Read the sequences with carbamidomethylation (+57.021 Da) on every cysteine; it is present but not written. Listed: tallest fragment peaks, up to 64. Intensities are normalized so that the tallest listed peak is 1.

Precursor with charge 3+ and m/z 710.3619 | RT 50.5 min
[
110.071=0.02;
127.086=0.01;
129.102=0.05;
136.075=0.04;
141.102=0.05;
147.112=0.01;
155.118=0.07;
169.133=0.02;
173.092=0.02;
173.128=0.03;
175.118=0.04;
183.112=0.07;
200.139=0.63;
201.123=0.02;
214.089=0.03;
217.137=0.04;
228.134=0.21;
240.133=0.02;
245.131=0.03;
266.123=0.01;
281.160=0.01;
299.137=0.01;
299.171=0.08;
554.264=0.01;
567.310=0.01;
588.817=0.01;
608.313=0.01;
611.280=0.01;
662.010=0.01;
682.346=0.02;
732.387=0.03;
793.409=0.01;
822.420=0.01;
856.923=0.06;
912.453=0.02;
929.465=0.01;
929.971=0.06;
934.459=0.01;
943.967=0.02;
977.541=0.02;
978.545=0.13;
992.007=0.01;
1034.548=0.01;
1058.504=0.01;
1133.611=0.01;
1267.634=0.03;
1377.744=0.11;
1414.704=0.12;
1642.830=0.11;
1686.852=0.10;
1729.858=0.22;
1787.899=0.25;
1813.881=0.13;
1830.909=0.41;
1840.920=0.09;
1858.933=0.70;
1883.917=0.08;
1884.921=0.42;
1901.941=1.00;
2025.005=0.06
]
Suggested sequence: NIATSGK[Carbamyl]FSSDRTIAQYAR
Reliability: likely
Precursor neutral mass: 2128.064 Da
Peak labels:
- Imm-Y, 136.075
- internal AT, 173.092
- y1+, 175.118
- a2+, 200.139
- b2+, 228.134
- b3-H2O+, 281.160
- b3+, 299.171
- y5+, 608.313
- y13++, 793.409
- y15-NH3++, 856.923
- y8+, 978.545
- y11+, 1267.634
- y12+, 1414.704
- y14+, 1642.830
- y15+, 1729.858
- y16-NH3+, 1813.881
- y16+, 1830.909
- b17+, 1883.917
- y17-NH3+, 1884.921
- y17+, 1901.941

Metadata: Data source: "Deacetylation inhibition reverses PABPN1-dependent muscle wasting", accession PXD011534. Source species: Mus musculus. Recorded for this sample: genotype: PABPN1 knockdown (shRNA); extract: acetyl-lysine peptide enrichment. The proteins had been digested by trypsin. The mass spectrometer was Q Exactive.